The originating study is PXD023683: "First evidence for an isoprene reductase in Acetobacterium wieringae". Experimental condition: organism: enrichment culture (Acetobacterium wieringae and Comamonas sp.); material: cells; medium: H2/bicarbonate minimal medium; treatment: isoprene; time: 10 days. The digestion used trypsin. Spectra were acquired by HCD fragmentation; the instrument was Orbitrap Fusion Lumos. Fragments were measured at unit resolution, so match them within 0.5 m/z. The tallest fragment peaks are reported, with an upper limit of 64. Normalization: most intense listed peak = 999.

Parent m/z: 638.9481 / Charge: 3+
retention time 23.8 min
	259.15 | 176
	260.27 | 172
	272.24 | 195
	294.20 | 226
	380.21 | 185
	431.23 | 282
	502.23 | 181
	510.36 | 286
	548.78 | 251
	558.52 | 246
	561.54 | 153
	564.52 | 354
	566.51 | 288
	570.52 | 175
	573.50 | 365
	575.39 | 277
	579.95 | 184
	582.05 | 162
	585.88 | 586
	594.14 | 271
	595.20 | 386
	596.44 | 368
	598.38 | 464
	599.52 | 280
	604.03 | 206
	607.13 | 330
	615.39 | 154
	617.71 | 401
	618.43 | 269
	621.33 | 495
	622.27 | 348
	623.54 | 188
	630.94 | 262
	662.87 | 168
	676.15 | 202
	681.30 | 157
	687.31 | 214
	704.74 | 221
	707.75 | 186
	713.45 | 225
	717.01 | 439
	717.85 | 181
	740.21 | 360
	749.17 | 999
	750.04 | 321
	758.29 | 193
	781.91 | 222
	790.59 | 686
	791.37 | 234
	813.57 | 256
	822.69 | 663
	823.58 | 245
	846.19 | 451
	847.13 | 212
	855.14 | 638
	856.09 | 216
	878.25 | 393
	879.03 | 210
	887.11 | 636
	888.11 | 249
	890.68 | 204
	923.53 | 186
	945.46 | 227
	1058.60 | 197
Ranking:
* AAEM[+15.9949]ATEHLEENAAHM[+15.9949]K	confident, 99%
Modified residues: oxidation on M4 and oxidation on M16
Calculated mass: 1913.8248 Da
Precursor mass error: -1.2 ppm
Cleavages seen: 12 of 16
Order not fixed by the main ion series: T6-E7, M16-K17
Marked peaks:
294.20  y2
431.23  y3
502.23  y4
573.50  y5
687.31  y6
945.46  y8
1058.60  y9
598.38  y10²⁺
713.45  y12²⁺
749.17  y13²⁺
822.69  y14²⁺
548.78  y14³⁺
887.11  y15²⁺
272.24  b3
707.75  b13²⁺
662.87  y11²⁺ or b12-H2O²⁺